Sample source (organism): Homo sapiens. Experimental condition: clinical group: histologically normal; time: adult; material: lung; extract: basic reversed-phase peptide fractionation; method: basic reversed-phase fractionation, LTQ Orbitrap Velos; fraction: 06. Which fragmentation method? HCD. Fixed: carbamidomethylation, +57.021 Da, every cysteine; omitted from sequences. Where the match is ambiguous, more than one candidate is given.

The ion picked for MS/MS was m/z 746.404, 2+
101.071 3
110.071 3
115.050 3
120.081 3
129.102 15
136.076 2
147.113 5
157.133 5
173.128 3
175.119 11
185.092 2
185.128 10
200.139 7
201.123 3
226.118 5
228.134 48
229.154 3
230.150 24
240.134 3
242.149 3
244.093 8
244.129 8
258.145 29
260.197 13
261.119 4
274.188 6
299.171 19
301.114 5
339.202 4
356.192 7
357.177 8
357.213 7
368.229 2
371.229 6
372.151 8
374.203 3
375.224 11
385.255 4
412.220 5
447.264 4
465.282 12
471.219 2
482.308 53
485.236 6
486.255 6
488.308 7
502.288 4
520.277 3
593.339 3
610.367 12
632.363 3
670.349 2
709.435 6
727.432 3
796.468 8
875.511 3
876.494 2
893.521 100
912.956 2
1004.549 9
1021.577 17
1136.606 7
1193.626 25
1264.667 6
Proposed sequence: (carb)-ALAGDQPSVQPPLR
Assignment confidence: 99%
Competing matches: none
Modified residues: carbamylation on the N-terminus | Molecular formula: C64H106N20O21 | Theoretical neutral mass: 1490.7841 Da | Bond coverage: 12 of 13 | Protein: Filamin-A (FLNA, P21333) | Protein positions: 1740-1753 | Residues the ladder does not order: P12-L13
Identified fragments: y1 = 175.119 | y3 = 385.255 | y4 = 482.308 | y5 = 610.367 | y6 = 709.435 | y7 = 796.468 | y8 = 893.521 | y8++ = 447.264 | y9 = 1021.577 | y10 = 1136.606 | y11 = 1193.626 | y12 = 1264.667 | b1 = 115.050 | b2 = 228.134 | b3 = 299.171 | b4 = 356.192 | b5 = 471.219 | y3-NH3 = 368.229 | y4-NH3 = 465.282 | y5-NH3 = 593.339 | y8-H2O = 875.511 | y8-NH3 = 876.494 | y9-NH3 = 1004.549 | y9-H2O++ = 502.288 | a2 = 200.139 | internal-LA-CO = 157.133 | internal-PS = 185.092 | internal-LA = 185.128 | internal-QP = 226.118 | internal-LAG = 242.149 | internal-DQ = 244.093 | internal-GDQ = 301.114 | internal-LAGD = 357.177 | internal-AGDQ = 372.151 | internal-QPSV = 412.220 | immonium Q = 101.071